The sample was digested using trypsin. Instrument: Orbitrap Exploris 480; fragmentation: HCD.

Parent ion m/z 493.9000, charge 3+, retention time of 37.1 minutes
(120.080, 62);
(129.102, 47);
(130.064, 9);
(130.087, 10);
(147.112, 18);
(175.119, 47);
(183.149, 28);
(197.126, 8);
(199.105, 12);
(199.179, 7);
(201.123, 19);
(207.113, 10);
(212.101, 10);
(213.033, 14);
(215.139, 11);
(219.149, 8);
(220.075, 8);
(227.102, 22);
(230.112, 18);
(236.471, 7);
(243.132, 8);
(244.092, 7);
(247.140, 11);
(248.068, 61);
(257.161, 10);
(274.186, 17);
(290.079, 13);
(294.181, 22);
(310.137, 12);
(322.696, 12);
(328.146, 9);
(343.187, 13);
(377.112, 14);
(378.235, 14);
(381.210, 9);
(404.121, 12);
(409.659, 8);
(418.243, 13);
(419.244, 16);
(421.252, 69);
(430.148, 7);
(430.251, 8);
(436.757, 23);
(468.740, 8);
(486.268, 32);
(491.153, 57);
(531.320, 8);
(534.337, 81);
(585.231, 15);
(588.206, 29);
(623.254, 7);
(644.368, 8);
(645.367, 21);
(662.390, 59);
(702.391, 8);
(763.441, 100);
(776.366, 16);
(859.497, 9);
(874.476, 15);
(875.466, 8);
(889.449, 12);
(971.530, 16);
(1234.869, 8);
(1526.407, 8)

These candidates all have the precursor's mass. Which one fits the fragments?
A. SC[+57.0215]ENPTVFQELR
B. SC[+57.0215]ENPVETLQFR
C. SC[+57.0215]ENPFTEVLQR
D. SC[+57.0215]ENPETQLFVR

Answer: D (SC[+57.0215]ENPETQLFVR).

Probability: 99%
Fragment annotation: imm F 120.080, y1 175.119, int PE-CO 199.105, int NP 212.101, a2 220.075, int PE 227.102, int TQ 230.112, int EN 244.092, b2 248.068, y2-NH3 257.161, y2 274.186, int C[+57.0215]E 290.079, int PET-H2O 310.137, int PET 328.146, b3 377.112, int C[+57.0215]EN 404.121, y3 421.252, y8-H2O++ 486.268, b4 491.153, y4 534.337, b5 588.206, y5-NH3 645.367, y5 662.390, y6 763.441, y7-H2O 874.476, y7-NH3 875.466, y8-H2O 971.530